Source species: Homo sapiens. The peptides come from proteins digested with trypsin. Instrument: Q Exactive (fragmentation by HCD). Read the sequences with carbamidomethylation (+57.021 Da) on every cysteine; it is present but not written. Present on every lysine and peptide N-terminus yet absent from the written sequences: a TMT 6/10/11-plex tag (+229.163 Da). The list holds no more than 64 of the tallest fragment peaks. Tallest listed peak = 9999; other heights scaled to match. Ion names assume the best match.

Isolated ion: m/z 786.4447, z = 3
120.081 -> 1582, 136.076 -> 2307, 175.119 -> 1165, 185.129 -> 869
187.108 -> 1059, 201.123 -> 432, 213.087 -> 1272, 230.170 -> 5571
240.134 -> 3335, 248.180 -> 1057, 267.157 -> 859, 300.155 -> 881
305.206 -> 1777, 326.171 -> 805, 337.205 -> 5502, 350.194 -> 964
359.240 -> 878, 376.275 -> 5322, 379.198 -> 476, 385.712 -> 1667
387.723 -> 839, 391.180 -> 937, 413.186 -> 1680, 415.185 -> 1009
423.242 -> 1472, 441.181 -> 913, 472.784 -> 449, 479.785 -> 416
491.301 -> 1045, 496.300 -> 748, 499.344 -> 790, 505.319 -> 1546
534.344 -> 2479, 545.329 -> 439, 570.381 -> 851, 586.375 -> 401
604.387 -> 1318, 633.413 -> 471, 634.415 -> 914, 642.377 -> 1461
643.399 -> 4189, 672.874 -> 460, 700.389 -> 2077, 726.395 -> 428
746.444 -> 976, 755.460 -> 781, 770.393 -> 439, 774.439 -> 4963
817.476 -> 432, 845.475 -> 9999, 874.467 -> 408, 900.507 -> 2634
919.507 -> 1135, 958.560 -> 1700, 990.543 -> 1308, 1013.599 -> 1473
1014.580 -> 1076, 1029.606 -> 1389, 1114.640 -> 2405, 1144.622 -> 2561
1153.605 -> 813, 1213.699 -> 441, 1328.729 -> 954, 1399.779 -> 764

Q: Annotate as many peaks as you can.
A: 175.119 (y1 +R); 359.240 (y3 +AL); 496.300 (y4 +H); 700.389 (y6 +GF); 900.507 (y8 +LS); 1013.599 (y9 +L); 1114.640 (y10 +T); 1213.699 (y11 +V); 1328.729 (y12 +D); 1399.779 (y13 +A); 499.344 (b3 +VGL); 586.375 (b4 +S); 643.399 (b5 +G); 774.439 (b6 +M); 845.475 (b7 +A); 958.560 (b8 +I); 1029.606 (b9 +A); 1144.622 (b10 +D); 770.393 (y7-NH3); 746.444 (a6); 817.476 (a7); 185.129 (int(AI)); 201.123 (int(LS)); 300.155 (int(IAD)); 120.081 (immonium F); 230.170 (tag ion)

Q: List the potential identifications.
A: VGLSGMAIADVTLLSGFHALR [high]

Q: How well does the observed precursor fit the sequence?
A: Calculation gives m/z 786.4453, hence an error of -0.7 ppm.

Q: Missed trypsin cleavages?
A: It has none.

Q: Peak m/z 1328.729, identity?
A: What appears at m/z 1328.729 is y12, namely the last 12 residues (DVTLLSGFHALR), charge 1+.

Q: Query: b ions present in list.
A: b3, b4, b5, b6, b7, b8, b9 and b10.